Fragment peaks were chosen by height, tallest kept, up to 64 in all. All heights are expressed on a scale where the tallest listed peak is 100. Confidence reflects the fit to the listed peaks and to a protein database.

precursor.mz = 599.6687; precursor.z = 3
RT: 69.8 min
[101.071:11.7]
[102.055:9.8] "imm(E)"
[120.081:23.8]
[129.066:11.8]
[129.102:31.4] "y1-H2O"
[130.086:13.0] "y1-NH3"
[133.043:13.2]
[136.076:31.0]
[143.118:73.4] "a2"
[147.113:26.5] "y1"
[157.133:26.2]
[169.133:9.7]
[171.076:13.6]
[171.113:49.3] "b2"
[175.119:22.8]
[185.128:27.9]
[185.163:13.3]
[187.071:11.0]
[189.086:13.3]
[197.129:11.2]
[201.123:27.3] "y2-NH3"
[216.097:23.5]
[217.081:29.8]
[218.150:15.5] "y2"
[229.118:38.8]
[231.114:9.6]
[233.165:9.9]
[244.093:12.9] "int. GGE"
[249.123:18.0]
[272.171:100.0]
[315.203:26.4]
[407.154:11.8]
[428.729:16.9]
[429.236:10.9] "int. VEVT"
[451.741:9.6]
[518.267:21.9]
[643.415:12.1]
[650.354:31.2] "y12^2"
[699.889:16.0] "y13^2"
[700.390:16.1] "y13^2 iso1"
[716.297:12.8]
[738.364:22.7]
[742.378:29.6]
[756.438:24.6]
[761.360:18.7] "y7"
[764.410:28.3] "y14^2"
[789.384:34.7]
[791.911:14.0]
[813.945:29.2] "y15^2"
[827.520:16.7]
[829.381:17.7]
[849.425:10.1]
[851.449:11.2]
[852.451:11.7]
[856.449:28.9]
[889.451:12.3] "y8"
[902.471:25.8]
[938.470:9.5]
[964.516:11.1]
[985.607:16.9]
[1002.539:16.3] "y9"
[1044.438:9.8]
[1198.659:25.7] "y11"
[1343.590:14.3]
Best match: AVVEVTPVLKWNGGEAK
Probability correct: 99%
Precursor mass error: +0.6 ppm | Intensity explained: 34% | Bond coverage: 10 of 16 | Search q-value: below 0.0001 | Neutral mass: 1795.984 Da | Order taken from the database: A1-V2, P7-V8, W11-E15

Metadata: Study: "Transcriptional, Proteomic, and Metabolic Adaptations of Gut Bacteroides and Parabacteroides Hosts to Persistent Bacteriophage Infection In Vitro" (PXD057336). The protease used was trypsin. Acquisition details: instrument Orbitrap Exploris 480, fragmentation HCD.